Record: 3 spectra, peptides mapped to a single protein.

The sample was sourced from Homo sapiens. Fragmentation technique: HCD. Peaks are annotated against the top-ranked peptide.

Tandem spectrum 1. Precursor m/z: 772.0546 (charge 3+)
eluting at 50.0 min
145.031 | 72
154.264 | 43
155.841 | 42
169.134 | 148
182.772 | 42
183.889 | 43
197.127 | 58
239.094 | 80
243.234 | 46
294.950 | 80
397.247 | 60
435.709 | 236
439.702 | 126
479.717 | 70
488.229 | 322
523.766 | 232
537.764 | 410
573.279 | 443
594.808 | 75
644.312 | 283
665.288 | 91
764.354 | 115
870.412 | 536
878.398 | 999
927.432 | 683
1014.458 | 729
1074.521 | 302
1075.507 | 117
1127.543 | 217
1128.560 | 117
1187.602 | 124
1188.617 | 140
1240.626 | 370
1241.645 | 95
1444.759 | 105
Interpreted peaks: 169.13: internal PV-CO | 197.13: internal PV | 435.71: y7 2+ | 439.70: b7 2+ | 479.72: b8-NH3 2+ | 488.23: b8 2+ | 537.76: b9 2+ | 573.28: y4 | 644.31: y5 | 665.29: b5 | 764.35: b6 | 870.41: y7 | 878.40: b7 | 927.43: y8 | 1014.46: y9 | 1074.52: b9 | 1127.54: y10 | 1187.60: b10 | 1240.63: y11
Peptide: TRYEDVNPVLLSGPEAPWRD, 99%

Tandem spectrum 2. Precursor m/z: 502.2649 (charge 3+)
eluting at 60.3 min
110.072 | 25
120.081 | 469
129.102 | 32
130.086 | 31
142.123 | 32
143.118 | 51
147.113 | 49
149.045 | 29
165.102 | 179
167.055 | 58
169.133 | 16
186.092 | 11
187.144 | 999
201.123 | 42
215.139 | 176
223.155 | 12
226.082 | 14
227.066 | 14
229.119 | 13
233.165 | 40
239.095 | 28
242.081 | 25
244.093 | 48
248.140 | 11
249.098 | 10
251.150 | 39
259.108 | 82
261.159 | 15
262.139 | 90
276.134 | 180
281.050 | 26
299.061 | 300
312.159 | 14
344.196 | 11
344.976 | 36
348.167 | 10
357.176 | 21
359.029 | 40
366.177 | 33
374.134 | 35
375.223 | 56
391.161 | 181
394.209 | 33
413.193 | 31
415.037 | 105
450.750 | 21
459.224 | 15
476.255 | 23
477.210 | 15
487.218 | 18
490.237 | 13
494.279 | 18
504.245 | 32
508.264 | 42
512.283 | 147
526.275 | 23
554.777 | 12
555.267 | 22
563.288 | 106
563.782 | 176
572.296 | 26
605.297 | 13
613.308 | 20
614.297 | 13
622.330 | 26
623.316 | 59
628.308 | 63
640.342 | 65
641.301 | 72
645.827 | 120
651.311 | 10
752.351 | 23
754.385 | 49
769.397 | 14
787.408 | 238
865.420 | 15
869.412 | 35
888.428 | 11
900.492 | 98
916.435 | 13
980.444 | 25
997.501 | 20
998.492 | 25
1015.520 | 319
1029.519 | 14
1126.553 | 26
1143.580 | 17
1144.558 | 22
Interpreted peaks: 110.07: H immonium | 120.08: F immonium | 129.10: y1-H2O | 130.09: y1-NH3 | 147.11: y1 | 187.14: a2 | 201.12: internal DI-CO | 215.14: b2 | 223.16: internal HL-CO | 229.12: internal DI | 233.17: internal LF-CO | 244.09: internal QD | 248.14: internal FQ-CO | 251.15: internal HL | 261.16: internal LF | 262.14: y2 | 276.13: internal FQ | 312.16: y5-NH3 2+ | 344.20: b3-H2O | 357.18: internal QDI | 366.18: internal HLD | 375.22: y3 | 391.16: internal FQD | 394.21: y6 2+ | 413.19: internal FQH | 450.75: y7 2+ | 504.25: internal LFQD | 508.26: y8 2+ | 512.28: y4 | 526.28: internal IFQH | 563.29: y9-H2O 2+ | 563.78: y9-NH3 2+ | 572.30: y9 2+ | 605.30: b5 | 622.33: b10 2+ | 623.32: y5-NH3 | 640.34: y5 | 645.83: y10 2+ | 769.40: y6-H2O | 787.41: y6 | 900.49: y7 | 997.50: y8-H2O | 998.49: y8-NH3 | 1015.52: y8 | 1126.55: y9-NH3 | 1143.58: y9
Peptide: TLFQDIFQHLDK, 99%

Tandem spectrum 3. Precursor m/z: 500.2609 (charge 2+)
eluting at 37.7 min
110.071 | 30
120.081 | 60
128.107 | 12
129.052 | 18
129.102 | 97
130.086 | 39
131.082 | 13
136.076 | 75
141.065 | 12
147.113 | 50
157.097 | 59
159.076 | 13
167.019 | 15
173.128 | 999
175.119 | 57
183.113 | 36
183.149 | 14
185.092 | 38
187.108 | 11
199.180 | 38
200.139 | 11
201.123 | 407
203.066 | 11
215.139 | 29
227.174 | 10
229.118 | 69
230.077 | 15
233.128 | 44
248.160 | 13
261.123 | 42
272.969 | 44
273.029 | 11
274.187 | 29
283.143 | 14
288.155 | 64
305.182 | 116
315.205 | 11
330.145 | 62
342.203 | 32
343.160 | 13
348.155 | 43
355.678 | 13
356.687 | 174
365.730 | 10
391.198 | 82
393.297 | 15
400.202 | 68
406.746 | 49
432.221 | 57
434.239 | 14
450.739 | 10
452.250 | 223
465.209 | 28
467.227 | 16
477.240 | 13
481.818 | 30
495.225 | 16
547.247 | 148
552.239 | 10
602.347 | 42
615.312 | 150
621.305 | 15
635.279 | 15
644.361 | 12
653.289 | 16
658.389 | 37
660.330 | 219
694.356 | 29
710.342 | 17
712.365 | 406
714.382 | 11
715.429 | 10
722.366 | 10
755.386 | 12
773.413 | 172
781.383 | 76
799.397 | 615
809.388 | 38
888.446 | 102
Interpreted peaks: 120.08: F immonium | 129.10: y1-H2O | 130.09: y1-NH3 | 131.08: internal GT-CO | 136.08: Y immonium | 141.07: internal GT-H2O | 147.11: y1 | 157.10: internal SP-CO | 159.08: internal GT | 173.13: a2 | 183.11: b2-H2O | 185.09: internal SP | 201.12: b2 | 233.13: internal PY-CO | 248.16: y2 | 261.12: internal PY | 288.16: b3 | 305.18: y3 | 330.15: internal SPY-H2O | 348.16: internal SPY | 356.69: y6 2+ | 391.20: y7-H2O 2+ | 400.20: y7 2+ | 434.24: y4-H2O | 452.25: y4 | 465.21: internal PYFG | 495.23: internal SPYF | 615.31: y5 | 694.36: y6-H2O | 712.37: y6 | 781.38: y7-H2O | 799.40: y7
Peptide: SLSPYFGTK, 99%

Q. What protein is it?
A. Multiple inositol polyphosphate phosphatase 1 (MINPP1, Q9UNW1).

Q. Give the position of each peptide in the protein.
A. SLSPYFGTK (42-50), TRYEDVNPVLLSGPEAPWRD (51-70), TLFQDIFQHLDK (338-349).

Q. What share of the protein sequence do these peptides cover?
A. The peptides cover 41 of the 487 residues, i.e. 8%.